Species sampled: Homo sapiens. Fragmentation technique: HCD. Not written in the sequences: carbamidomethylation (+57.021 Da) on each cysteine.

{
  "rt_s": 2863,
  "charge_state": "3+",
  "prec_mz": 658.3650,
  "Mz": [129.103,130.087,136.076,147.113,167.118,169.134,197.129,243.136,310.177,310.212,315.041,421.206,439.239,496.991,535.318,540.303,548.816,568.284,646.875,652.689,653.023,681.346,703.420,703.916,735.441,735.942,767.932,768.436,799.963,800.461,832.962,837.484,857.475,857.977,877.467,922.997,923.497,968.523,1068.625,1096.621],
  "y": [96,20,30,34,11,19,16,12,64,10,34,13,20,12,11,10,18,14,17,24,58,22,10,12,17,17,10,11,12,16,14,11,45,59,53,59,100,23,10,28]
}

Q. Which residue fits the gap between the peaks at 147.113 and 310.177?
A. The difference is 163.064, which corresponds to tyrosine (Y), residue mass 163.063.

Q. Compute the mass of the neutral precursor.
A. The neutral mass is 1972.073 Da, from (m/z − 1.00728) × 3.

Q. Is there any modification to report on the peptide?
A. None to report.

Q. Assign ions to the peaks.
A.
147.113 y1
310.177 y2
681.346 y5
877.467 y7
439.239 y7²⁺
735.441 y12²⁺
799.963 y13²⁺
857.475 y14²⁺
922.997 y15²⁺
1096.621 b9
548.816 b9²⁺
646.875 b11²⁺
703.420 b12²⁺
767.932 b13²⁺
129.103 y1-H2O
130.087 y1-NH3
421.206 y3-H2O
540.303 b9-NH3²⁺
1068.625 a9
652.689 p-NH3³⁺
169.134 internal-PV-CO
197.129 internal-PV
243.136 internal-EL
310.212 internal-IPV
136.076 Imm-Y
703.916 b12²⁺ iso1
735.942 y12²⁺ iso1
768.436 b13²⁺ iso1
800.461 y13²⁺ iso1
857.977 y14²⁺ iso1
923.497 y15²⁺ iso1

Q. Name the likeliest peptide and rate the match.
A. {"KMDELRPLIPVLEEYK": "99%"}